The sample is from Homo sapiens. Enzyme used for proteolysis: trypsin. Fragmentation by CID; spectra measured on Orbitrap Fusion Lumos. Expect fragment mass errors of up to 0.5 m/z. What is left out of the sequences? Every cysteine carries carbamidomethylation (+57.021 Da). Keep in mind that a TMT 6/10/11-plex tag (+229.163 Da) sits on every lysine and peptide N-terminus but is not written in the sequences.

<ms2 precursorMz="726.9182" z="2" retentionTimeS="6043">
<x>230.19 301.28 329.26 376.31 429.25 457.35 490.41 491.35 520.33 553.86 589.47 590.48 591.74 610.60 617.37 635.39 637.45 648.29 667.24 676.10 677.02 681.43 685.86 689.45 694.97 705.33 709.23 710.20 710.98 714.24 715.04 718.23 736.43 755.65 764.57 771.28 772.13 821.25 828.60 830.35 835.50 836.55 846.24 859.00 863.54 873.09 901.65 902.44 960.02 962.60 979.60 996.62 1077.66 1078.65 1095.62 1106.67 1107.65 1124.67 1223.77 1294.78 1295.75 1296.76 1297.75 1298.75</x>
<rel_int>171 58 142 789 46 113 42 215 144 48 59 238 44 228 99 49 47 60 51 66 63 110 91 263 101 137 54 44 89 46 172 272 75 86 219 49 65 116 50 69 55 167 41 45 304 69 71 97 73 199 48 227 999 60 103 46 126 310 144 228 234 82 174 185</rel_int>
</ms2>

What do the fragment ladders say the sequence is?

The precursor has m/z 726.9182 and charge 2+, which gives a neutral mass of 1451.822 Da.

y series, reading in from the C-terminus, initial value water plus a proton (19.018):
y1 376.31: +357.29 = K(+229.16)
y2 491.35: +115.04 = D
y3 590.48: +99.13 = V
y4 689.45: +98.97 = V
y5 836.55: +147.10 = F
y6 996.62: +160.07 = C(+57.02)
y7 1124.67: +128.05 = Q
Step from the final y ion to the whole peptide (MH+): 328.16 = V with the terminal +229.16

b ions, from the N-terminus, starting at a proton (1.007):
b1 329.26: +328.25 = V with the terminal +229.16
b2 457.35: +128.09 = Q
b3 617.37: +160.02 = C(+57.02)
b4 764.57: +147.20 = F
b5 863.54: +98.97 = V
b6 962.60: +99.06 = V
b7 1077.66: +115.06 = D
Taking water and the last b ion from MH+ leaves 357.16 = K(+229.16)

The matched sequence, VQCFVVDK, has a theoretical mass of 1451.821 Da.

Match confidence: 99%
Ion assignments: 1077.66 b(7); 376.31 y(1); 1124.67 y(7); 863.54 b(5); 718.23 parent-H2O++; 689.45 y(4); 590.48 y(3); 996.62 y(6); 764.57 b(4); 491.35 y(2); 962.60 b(6); 836.55 y(5); 329.26 b(1); 1107.65 y(7)-NH3; 457.35 b(2); 617.37 b(3); 736.43 a(4); 1078.65 b(7) M+1; 589.47 a(3); 301.28 a(1); 835.50 a(5); 553.86 y(7)-H2O++; 979.60 y(6)-NH3; 1106.67 y(7)-H2O; 429.25 a(2)